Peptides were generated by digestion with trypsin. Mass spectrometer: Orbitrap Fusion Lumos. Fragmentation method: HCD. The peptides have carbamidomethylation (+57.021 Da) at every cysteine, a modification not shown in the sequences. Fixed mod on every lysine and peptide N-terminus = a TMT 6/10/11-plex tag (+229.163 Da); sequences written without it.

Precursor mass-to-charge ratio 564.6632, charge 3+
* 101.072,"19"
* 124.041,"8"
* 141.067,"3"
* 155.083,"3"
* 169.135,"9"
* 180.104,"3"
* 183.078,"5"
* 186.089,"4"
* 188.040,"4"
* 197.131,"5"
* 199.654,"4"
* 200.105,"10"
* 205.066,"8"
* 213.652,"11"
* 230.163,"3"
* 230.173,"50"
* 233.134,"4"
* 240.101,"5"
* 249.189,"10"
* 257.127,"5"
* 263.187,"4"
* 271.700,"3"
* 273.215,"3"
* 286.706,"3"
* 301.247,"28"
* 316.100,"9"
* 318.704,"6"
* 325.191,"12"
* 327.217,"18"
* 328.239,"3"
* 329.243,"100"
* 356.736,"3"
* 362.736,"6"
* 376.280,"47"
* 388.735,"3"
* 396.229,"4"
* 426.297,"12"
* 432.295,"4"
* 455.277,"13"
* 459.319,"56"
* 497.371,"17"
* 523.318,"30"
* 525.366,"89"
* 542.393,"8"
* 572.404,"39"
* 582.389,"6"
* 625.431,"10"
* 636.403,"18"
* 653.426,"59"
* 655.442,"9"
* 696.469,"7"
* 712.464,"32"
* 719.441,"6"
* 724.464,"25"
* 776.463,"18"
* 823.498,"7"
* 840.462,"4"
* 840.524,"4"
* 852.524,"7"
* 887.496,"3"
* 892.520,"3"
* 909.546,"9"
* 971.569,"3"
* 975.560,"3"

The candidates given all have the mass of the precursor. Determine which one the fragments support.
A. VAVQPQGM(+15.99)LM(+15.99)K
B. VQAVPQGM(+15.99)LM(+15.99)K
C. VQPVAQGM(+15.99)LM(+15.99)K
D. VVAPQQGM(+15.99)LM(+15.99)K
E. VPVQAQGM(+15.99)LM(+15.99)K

Choose E, VPVQAQGM(+15.99)LM(+15.99)K.

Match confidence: 0.99
Identified fragments: 101.072 Q immonium; 169.135 internal PV-CO; 186.089 internal QG; 197.131 internal PV; 200.105 internal QA; 205.066 internal GM(+15.99); 230.173 tag ion; 257.127 internal AQG; 286.706 y3-CH4SO 2+; 301.247 a1; 318.704 y3 2+; 325.191 internal PVQ; 329.243 b1; 376.280 y1; 396.229 internal PVQA; 426.297 b2; 459.319 y2-CH4SO; 497.371 a3; 523.318 y2; 525.366 b3; 572.404 y3-CH4SO; 625.431 a4; 636.403 y3; 653.426 b4; 696.469 a5; 719.441 y4-CH4SO; 724.464 b5; 776.463 y5-CH4SO; 840.462 y5; 852.524 b6; 892.520 b7-NH3; 909.546 b7; 975.560 y7-CH4SO